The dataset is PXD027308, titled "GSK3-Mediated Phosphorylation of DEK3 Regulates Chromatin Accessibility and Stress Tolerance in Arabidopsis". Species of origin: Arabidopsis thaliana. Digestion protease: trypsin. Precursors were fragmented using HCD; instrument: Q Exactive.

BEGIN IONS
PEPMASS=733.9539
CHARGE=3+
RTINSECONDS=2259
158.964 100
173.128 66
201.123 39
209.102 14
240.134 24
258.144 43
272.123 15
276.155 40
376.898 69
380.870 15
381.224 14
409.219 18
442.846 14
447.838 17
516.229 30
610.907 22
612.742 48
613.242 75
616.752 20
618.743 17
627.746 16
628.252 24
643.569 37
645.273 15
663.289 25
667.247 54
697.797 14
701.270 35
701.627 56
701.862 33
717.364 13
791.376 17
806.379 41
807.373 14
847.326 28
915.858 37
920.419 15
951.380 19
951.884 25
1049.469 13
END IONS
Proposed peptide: SLAHS[Phospho]DDESEEEKEEEEK
Certainty: 0.80
Other contenders: SLAHSDDES[Phospho]EEEKEEEEK (prob. 0.15)
Localization is not certain.
Neutral mass: 2198.840 Da
What each peak is (top candidate): 173.128 = a2+ | 201.123 = b2+ | 258.144 = y2-H2O+ | 276.155 = y2+ | 381.224 = a4+ | 409.219 = b4+ | 516.229 = y4-H2O+ | 643.569 = y15+++ | 645.273 = y5-H2O+ | 663.289 = y5+ | 667.247 = y16+++ | 697.797 = y11++ | 791.376 = y6+ | 847.326 = y14-H3PO4++ | 915.858 = y15-H3PO4++ | 920.419 = y7+ | 951.380 = y16-H3PO4++ | 951.884 = y16-H3PO4++ M+1 | 1049.469 = y8+